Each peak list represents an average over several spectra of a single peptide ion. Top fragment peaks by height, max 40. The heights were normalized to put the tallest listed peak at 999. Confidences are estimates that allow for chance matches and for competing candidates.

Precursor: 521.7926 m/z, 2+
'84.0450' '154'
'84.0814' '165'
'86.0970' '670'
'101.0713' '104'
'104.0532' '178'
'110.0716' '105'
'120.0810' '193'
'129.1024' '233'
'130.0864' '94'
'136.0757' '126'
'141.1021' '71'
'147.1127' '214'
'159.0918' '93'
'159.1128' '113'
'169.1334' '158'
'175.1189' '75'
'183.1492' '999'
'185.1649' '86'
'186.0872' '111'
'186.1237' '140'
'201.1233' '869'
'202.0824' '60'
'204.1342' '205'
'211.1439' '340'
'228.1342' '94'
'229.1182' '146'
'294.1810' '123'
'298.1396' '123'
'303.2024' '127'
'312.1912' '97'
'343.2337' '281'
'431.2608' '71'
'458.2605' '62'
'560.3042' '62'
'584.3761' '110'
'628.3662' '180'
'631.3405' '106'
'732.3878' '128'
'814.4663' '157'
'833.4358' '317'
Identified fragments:
84.0814  imm K-NH3
86.0970  imm L/I
129.1024  y1-H2O
130.0864  y1-NH3
147.1127  y1
201.1233  a2
229.1182  b2
298.1396  b3-H2O
343.2337  y3
458.2605  y4
628.3662  y6
814.4663  y8
Sequence: DISVGIDPVK
Match confidence: firm, 99%
PTMs: none
Elemental formula: C46H79N11O16
Share of listed intensity explained: 41%
Protein's organism: Escherichia coli

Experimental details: Organism of origin: Escherichia coli. Dissociation method: HCD.